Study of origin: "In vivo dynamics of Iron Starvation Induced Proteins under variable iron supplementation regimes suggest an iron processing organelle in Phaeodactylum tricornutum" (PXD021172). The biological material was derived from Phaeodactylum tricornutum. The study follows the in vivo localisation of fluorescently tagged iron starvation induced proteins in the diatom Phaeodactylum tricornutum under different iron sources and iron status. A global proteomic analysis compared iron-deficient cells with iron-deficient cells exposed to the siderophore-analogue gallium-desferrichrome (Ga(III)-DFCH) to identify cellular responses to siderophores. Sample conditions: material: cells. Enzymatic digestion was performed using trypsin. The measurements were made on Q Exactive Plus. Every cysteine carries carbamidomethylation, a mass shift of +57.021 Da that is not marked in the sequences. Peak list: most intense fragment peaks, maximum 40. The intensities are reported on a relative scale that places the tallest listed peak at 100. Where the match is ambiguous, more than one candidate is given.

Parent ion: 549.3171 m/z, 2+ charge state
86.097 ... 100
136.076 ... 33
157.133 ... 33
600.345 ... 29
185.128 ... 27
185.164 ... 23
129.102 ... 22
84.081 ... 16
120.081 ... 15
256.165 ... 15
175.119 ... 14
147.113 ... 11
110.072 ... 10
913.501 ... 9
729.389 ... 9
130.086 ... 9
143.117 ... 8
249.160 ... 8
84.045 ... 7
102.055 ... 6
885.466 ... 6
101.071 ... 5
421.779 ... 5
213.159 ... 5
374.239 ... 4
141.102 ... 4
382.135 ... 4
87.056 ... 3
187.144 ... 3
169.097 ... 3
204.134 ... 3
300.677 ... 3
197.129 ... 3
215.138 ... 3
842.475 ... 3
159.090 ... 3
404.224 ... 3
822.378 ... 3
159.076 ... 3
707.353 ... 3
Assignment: AIALEPVSAAR
Chance of being right: 0.99
Molecular formula: C48H84N14O15
Calculated monoisotopic mass: 1096.6241 Da
Precursor error: -4.0 ppm
Matched intensity: 55%
Backbone bonds with an ion: 6 of 10
From protein: Uncharacterized protein (PHATRDRAFT_42497, B7FRH8)
Protein positions: 1222-1232
Organism: Phaeodactylum tricornutum
Observed mass: 1096.620 Da
Stretches of unproven order: A1-I2, P6-V7, S8-A10
Assignments:
86.097 ... 100 "immonium L/I"
136.076 ... 33 "?"
157.133 ... 33 "a2"
600.345 ... 29 "y6"
185.128 ... 27 "b2"
185.164 ... 23 "?"
129.102 ... 22 "?"
84.081 ... 16 "?"
120.081 ... 15 "?"
256.165 ... 15 "b3"
175.119 ... 14 "y1"
147.113 ... 11 "?"
110.072 ... 10 "?"
913.501 ... 9 "y9"
729.389 ... 9 "y7"
130.086 ... 9 "?"
143.117 ... 8 "?"
249.160 ... 8 "?"
84.045 ... 7 "immonium E-H2O"
102.055 ... 6 "immonium E"
885.466 ... 6 "?"
101.071 ... 5 "?"
421.779 ... 5 "?"
213.159 ... 5 "?"
374.239 ... 4 "?"
141.102 ... 4 "?"
382.135 ... 4 "?"
87.056 ... 3 "?"
187.144 ... 3 "?"
169.097 ... 3 "?"
204.134 ... 3 "?"
300.677 ... 3 "y6(2+)"
197.129 ... 3 "internal-PV"
215.138 ... 3 "?"
842.475 ... 3 "y8"
159.090 ... 3 "?"
404.224 ... 3 "y4"
822.378 ... 3 "?"
159.076 ... 3 "internal-SA"
707.353 ... 3 "?"